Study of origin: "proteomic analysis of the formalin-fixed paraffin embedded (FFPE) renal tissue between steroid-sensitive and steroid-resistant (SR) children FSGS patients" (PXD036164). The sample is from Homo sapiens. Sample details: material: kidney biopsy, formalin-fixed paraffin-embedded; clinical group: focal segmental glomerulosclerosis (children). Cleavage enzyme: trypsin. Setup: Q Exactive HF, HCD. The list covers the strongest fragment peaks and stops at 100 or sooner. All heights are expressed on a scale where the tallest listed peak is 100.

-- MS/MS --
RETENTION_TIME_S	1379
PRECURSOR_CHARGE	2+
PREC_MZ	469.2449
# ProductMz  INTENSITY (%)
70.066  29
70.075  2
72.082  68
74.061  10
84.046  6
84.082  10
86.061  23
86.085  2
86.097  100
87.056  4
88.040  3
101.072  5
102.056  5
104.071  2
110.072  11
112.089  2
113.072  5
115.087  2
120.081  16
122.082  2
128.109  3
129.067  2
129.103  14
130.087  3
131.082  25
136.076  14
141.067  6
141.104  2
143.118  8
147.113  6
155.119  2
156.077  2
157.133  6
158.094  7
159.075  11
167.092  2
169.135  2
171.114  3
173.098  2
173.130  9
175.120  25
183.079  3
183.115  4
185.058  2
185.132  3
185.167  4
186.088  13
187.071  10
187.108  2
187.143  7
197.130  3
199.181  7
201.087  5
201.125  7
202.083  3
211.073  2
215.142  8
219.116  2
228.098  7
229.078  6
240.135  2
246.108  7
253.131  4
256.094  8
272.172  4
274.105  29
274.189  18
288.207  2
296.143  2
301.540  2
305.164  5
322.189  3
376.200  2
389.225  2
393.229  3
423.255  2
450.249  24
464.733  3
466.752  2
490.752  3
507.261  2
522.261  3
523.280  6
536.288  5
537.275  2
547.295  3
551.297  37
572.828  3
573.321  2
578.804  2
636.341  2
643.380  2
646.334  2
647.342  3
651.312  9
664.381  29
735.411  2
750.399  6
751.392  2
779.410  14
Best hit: [Carbamidomethyl]-TDLTGAFR
Posterior probability: 85%
Other contenders: anything else, probability 15%
PTMs: carbamidomethylation on the N-terminus
Chemical formula: C40H64N12O14
Error: +9.3 ppm
Share of listed intensity explained: 47%
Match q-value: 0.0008
From protein: Aromatic-L-amino-acid decarboxylase (DDC, P20711)
Precursor neutral mass: 936.475 Da
Ions assigned: 86.10 imm. L/I; 551.30 y5; 664.38 y6; 274.11 b2; 131.08 a1; 175.12 y1; 450.25 y4; 120.08 imm. F; 779.41 y7; 159.08 b1; 74.06 imm. T; 256.09 b2-H2O; 215.14 internal LT; 246.11 a2; 187.14 internal LT-CO; 158.09 y1-NH3; 305.16 y2-NH3; 101.07 internal GA-CO; 88.04 imm. D; 322.19 y2; 393.23 y3; 197.13 internal LT-H2O; 376.20 y3-NH3; 219.12 internal AF; 112.09 imm. R-NH3; 129.07 internal GA